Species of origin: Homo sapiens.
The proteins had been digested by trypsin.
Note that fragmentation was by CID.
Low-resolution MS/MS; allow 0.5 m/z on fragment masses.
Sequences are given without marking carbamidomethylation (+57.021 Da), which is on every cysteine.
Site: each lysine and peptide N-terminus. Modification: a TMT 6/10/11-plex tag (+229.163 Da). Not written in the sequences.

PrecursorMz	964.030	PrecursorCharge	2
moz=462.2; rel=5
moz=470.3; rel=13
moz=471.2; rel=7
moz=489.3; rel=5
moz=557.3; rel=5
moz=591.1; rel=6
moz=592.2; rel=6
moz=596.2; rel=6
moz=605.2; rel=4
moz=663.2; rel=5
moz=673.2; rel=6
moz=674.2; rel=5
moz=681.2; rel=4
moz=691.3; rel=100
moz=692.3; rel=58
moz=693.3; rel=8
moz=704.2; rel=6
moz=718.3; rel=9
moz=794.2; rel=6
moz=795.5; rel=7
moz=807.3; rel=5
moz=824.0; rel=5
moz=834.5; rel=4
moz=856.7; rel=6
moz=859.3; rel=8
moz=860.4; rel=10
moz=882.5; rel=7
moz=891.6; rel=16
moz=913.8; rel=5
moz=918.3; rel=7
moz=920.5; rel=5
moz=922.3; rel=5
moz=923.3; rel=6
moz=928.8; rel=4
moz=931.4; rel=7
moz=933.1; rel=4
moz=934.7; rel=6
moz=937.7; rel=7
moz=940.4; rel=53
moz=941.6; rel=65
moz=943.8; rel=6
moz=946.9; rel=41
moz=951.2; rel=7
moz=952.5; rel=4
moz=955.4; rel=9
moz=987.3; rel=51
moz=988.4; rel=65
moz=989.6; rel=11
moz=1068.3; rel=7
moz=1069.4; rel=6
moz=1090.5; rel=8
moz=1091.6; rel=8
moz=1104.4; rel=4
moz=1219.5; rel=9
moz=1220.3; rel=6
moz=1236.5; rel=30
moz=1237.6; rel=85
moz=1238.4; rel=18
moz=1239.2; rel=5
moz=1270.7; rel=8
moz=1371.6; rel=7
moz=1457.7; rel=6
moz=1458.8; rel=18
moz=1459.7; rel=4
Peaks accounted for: 470.3 = y4 | 557.3 = y5 +S | 940.4 = y9 | 1236.5 = y12 +PAQ | 592.2 = b3 +FQS | 691.3 = b4 +V | 859.3 = b6 +PA | 987.3 = b7 +Q | 1457.7 = b12 | 923.3 = y9-NH3 | 1219.5 = y12-NH3 | 673.2 = b4-H2O | 663.2 = a4 | 692.3 = b4 isotope | 1220.3 = y12-NH3 isotope
Best hit: FQSVPAQPGQTSPLLQ
Assignment confidence: about even, 40%